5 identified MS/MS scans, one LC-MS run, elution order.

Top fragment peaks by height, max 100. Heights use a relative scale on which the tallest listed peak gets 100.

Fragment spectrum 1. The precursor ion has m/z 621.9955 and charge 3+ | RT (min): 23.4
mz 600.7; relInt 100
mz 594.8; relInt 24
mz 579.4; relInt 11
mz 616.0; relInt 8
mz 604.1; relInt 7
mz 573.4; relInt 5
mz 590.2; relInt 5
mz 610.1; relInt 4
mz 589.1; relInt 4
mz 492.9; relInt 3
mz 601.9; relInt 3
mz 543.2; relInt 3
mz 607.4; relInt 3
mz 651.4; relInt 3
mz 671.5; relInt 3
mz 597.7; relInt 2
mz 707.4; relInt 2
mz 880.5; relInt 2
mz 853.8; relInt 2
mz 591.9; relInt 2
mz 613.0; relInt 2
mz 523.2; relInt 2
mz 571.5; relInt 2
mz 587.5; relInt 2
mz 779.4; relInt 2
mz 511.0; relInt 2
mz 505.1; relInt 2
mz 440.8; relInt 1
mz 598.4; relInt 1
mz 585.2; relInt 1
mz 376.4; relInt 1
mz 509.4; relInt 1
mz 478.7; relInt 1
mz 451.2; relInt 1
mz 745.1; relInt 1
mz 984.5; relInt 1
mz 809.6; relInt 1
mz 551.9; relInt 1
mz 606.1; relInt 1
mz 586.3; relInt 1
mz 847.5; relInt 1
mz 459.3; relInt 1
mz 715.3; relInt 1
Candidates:
* [TMT6plex]-VLEM[Oxidation]EHTQQM[Oxidation]K[TMT6plex] (probable, 90%)
Modified residues: a TMT 6/10/11-plex tag on the N-terminus, oxidation on M4, oxidation on M10 and a TMT 6/10/11-plex tag on K11
Theoretical neutral mass: 1862.9636 Da
Source protein: Dysbindin (DTNBP1, Q96EV8)
Measured neutral mass: 1862.965 Da
Fragment assignments: 492.9 [b6++]; 543.2 [b7++]; 607.4 [b8++]; 616.0 [precursor-H2O+++]; 651.4 [y3]; 671.5 [b9++]; 880.5 [y5]

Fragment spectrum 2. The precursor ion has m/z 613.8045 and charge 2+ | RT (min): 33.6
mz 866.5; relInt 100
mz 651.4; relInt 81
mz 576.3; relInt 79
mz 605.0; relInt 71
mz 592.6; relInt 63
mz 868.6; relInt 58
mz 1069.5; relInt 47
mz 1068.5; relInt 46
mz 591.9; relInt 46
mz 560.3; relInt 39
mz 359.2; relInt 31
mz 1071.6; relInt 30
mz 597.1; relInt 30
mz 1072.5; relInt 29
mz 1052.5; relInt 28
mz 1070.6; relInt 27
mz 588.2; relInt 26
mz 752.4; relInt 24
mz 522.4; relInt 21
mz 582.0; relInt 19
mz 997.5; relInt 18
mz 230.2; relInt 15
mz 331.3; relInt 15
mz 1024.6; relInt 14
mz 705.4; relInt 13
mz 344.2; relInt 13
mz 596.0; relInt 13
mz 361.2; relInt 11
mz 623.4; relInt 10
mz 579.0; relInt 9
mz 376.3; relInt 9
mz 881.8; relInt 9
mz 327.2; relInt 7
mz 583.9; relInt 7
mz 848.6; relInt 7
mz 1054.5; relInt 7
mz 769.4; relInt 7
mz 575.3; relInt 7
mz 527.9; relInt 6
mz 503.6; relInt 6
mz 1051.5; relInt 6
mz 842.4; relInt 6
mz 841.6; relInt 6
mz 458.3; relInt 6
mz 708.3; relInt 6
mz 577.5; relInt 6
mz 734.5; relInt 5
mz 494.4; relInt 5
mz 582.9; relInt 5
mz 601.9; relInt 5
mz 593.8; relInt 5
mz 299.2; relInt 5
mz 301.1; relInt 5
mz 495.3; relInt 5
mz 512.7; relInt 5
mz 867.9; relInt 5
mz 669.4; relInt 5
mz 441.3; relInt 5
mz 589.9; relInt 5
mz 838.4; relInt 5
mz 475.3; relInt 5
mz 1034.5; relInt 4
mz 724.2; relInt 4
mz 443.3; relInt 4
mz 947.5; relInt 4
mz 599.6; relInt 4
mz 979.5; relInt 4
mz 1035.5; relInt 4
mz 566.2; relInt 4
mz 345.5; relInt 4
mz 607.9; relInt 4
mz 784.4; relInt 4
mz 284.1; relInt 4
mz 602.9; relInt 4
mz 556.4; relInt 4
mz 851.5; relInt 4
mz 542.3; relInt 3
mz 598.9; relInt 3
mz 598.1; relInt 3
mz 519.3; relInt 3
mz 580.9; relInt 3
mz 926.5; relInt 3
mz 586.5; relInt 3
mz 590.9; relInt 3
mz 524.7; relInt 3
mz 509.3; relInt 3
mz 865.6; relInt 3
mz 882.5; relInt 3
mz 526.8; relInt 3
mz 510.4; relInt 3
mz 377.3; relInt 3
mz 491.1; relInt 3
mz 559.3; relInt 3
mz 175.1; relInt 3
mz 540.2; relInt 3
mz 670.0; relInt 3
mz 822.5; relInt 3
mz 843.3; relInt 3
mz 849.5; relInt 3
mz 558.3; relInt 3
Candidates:
* [TMT6plex]-EYETNWR (secure, 99%)
Modified residues: a TMT 6/10/11-plex tag on the N-terminus
Theoretical neutral mass: 1225.5930 Da
Source protein: Selenocysteine insertion sequence-binding protein 2-like (SECISBP2L, Q93073)
Measured neutral mass: 1225.594 Da
Fragment assignments: 175.1 [y1]; 331.3 [a1]; 344.2 [y2-NH3 or y5-H2O++]; 359.2 [b1]; 361.2 [y2]; 458.3 [y3-NH3]; 475.3 [y3]; 494.4 [a2]; 522.4 [b2]; 558.3 [y4-H2O]; 559.3 [y4-NH3]; 576.3 [y4]; 577.5 [y4 13C]; 605.0 [precursor-H2O++]; 623.4 [a3]; 651.4 [b3]; 705.4 [y5]; 734.5 [b4-H2O]; 752.4 [b4]; 866.5 [b5]; 868.6 [y6]; 1024.6 [a6]; 1034.5 [b6-H2O]; 1052.5 [b6]

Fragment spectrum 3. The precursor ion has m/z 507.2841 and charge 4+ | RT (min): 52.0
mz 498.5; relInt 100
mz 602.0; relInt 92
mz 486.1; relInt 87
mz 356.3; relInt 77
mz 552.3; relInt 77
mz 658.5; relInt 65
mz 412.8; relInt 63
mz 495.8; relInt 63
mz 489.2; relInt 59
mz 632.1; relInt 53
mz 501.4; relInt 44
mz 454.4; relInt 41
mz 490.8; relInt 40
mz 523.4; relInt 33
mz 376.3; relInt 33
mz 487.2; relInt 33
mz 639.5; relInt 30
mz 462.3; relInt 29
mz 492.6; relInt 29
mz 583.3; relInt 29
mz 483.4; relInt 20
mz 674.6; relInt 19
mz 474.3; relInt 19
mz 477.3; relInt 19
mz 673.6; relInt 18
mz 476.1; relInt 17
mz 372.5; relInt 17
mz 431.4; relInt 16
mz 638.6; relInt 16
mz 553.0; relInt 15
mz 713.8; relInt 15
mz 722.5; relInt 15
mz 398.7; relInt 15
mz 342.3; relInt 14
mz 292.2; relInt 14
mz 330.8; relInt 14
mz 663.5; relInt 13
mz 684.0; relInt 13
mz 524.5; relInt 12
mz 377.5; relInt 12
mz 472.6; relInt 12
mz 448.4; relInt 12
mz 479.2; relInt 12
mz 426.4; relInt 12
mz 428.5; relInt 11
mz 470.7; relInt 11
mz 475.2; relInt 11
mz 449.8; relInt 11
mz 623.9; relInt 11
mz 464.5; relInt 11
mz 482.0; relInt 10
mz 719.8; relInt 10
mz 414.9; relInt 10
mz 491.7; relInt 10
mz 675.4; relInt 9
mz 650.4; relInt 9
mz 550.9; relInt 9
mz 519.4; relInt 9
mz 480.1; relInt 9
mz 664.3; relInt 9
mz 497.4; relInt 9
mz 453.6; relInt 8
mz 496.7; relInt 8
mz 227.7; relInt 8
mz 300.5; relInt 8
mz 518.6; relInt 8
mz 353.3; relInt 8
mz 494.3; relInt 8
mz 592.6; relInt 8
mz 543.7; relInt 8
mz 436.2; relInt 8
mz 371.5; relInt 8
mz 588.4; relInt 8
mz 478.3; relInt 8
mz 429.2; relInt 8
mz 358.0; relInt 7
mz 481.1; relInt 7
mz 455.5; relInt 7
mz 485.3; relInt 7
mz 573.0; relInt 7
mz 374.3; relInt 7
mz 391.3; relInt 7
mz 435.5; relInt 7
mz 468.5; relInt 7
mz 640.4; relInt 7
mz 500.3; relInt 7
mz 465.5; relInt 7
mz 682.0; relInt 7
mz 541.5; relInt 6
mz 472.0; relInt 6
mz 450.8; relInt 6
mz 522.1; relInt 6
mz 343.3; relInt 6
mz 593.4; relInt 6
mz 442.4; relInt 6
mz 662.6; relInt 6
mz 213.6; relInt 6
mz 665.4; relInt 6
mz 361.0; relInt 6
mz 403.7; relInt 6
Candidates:
* [TMT6plex]-SHEQLVLENSHFK[TMT6plex] (secure, 99%)
Modified residues: a TMT 6/10/11-plex tag on the N-terminus and a TMT 6/10/11-plex tag on K13
Theoretical neutral mass: 2025.1049 Da
Source protein: Coiled-coil domain-containing protein 171 (CCDC171, Q6TFL3)
Measured neutral mass: 2025.107 Da
Fragment assignments: 356.3 [b4++]; 376.3 [y1]; 412.8 [b5++]; 454.4 [b2]; 455.5 [b2 13C]; 462.3 [b6++]; 495.8 [y6++]; 523.4 [y2]; 524.5 [y2 13C]; 552.3 [y7++]; 583.3 [b3 or b8++]; 602.0 [y8++]; 658.5 [y9++]; 684.0 [b10++]; 722.5 [y10++]

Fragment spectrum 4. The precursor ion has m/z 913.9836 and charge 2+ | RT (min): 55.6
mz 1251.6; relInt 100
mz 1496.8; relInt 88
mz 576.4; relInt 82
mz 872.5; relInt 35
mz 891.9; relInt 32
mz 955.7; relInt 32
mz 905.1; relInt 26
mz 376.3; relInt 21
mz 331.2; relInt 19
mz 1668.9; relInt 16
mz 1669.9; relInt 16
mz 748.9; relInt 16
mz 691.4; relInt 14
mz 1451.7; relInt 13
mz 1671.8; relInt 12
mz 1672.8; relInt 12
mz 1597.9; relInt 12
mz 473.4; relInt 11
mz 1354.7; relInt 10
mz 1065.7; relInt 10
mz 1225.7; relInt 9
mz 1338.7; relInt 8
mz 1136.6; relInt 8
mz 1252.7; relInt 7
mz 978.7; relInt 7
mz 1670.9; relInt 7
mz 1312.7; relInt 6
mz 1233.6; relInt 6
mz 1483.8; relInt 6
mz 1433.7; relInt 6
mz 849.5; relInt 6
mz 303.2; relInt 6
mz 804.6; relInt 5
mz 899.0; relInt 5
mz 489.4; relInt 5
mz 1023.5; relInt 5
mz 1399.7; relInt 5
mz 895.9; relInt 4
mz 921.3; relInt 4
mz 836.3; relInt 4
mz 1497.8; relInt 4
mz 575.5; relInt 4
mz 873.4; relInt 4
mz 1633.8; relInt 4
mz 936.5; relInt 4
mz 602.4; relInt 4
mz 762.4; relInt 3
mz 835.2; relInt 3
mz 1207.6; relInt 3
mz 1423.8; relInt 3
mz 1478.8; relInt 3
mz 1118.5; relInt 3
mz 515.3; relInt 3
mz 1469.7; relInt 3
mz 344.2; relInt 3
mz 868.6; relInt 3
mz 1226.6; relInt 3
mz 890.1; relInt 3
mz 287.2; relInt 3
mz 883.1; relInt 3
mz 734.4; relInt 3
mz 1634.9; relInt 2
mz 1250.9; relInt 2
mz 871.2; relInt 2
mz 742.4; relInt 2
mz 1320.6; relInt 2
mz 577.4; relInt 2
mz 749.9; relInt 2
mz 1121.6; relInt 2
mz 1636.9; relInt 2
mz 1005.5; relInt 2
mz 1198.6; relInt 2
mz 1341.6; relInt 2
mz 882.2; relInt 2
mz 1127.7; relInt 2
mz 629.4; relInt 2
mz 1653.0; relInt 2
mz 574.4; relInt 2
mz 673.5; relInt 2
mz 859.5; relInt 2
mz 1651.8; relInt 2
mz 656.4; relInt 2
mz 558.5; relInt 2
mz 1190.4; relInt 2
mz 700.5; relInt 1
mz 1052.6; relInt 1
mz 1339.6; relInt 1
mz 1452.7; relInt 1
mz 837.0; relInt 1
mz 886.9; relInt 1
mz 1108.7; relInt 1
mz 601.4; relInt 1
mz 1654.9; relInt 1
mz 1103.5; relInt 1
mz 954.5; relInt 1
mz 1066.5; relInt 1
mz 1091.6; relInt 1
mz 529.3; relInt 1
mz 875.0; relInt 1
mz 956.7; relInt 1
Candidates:
* [TMT6plex]-TPSSC[Carbamidomethyl]SSSLDSIK[TMT6plex] (secure, 99%)
Modified residues: a TMT 6/10/11-plex tag on the N-terminus, carbamidomethylation on C5 and a TMT 6/10/11-plex tag on K13
Theoretical neutral mass: 1825.9497 Da
Source protein: Outer kinetochore KNL1 complex subunit KNL1 (KNL1, Q8NG31)
Measured neutral mass: 1825.953 Da
Fragment assignments: 303.2 [a1]; 331.2 [b1]; 376.3 [y1]; 489.4 [y2]; 515.3 [b3]; 576.4 [y3]; 577.4 [y3 13C]; 602.4 [b4]; 691.4 [y4]; 734.4 [a5]; 748.9 [y12++]; 762.4 [b5]; 804.6 [y5]; 849.5 [b6]; 905.1 [precursor-H2O++]; 936.5 [b7]; 978.7 [y7]; 1005.5 [b8-H2O]; 1023.5 [b8]; 1065.7 [y8]; 1066.5 [y8 13C]; 1118.5 [b9-H2O]; 1136.6 [b9]; 1207.6 [y9-H2O]; 1225.7 [y9]; 1226.6 [y9 13C]; 1233.6 [b10-H2O]; 1251.6 [b10]; 1252.7 [b10 13C]; 1312.7 [y10]; 1320.6 [b11-H2O]; 1338.7 [b11]; 1339.6 [b11 13C]; 1399.7 [y11]; 1423.8 [a12]; 1433.7 [b12-H2O]; 1451.7 [b12]; 1452.7 [b12 13C]; 1478.8 [y12-H2O]; 1496.8 [y12]; 1497.8 [y12 13C]

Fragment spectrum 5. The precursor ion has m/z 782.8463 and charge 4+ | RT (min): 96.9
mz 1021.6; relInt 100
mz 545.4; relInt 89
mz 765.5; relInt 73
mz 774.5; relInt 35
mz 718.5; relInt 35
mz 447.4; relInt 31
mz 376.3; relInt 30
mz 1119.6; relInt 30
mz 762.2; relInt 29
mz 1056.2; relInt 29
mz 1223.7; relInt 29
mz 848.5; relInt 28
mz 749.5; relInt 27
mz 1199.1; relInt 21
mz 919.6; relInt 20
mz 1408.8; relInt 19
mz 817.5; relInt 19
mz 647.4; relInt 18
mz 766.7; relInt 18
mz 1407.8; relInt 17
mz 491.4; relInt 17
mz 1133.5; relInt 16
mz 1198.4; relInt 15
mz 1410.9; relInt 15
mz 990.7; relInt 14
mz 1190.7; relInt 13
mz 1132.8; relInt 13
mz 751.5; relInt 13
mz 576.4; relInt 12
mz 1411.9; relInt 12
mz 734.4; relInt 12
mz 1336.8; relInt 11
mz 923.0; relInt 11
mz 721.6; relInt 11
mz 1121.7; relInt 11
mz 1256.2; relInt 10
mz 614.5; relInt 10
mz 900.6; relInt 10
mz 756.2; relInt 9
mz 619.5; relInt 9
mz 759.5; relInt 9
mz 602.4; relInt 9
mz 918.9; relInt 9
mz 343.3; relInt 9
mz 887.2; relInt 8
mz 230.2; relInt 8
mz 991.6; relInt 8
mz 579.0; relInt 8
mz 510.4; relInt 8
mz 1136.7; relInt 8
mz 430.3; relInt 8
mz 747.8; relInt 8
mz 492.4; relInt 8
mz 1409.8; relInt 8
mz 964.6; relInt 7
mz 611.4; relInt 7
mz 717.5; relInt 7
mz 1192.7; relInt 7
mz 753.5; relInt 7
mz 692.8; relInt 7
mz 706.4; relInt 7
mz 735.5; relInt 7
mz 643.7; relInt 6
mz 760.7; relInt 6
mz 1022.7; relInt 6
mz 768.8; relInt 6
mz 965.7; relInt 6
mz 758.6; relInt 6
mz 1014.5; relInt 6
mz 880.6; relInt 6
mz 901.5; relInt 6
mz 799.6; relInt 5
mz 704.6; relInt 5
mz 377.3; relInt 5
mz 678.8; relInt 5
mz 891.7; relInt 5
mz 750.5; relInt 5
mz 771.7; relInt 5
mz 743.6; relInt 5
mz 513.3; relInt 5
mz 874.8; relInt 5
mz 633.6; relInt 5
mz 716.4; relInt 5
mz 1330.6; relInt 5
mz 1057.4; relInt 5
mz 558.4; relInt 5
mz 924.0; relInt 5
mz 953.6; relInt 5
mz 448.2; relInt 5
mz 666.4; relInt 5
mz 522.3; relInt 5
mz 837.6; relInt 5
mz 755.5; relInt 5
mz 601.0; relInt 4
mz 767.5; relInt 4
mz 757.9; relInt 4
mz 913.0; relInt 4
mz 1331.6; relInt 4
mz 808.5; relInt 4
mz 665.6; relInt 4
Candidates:
* [TMT6plex]-AYC[Carbamidomethyl]ETC[Carbamidomethyl]WEWQEAHEPGMDQDK[TMT6plex] (probable, 90%)
Modified residues: a TMT 6/10/11-plex tag on the N-terminus, carbamidomethylation on C3, carbamidomethylation on C6 and a TMT 6/10/11-plex tag on K21
Theoretical neutral mass: 3127.3516 Da
Source protein: Adenomatous polyposis coli protein (APC, P25054)
Measured neutral mass: 3127.356 Da
Fragment assignments: 376.3 [y1]; 377.3 [y1 13C]; 491.4 [y2]; 492.4 [y2 13C]; 602.4 [y3-NH3]; 619.5 [y3]; 678.8 [y10++]; 716.4 [y4-H2O]; 734.4 [y4]; 735.5 [y4 13C]; 743.6 [y11++]; 887.2 [b11++]; 900.6 [y13++]; 1014.5 [b6]; 1132.8 [b16++]; 1198.4 [b17++]

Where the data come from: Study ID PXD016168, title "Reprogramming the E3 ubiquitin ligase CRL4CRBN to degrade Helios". This sample is of Homo sapiens origin. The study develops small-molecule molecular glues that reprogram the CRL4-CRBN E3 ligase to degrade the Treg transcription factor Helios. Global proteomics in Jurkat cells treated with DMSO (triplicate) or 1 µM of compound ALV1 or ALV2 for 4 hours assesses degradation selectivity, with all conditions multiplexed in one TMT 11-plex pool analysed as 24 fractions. Sample details: run type: fraction series; strain: Jurkat; material: cells; health: T-cell acute lymphoblastic leukemia cell line; time: 4 hours; tmt channels: vehicle (DMSO) x3, ALV1 1 µM, ALV2 1 µM; fraction: 8. Digestion enzyme: trypsin. The instrument was Orbitrap Fusion Lumos, and the fragmentation method was CID. Fragments were measured at unit resolution, so match them within 0.5 m/z.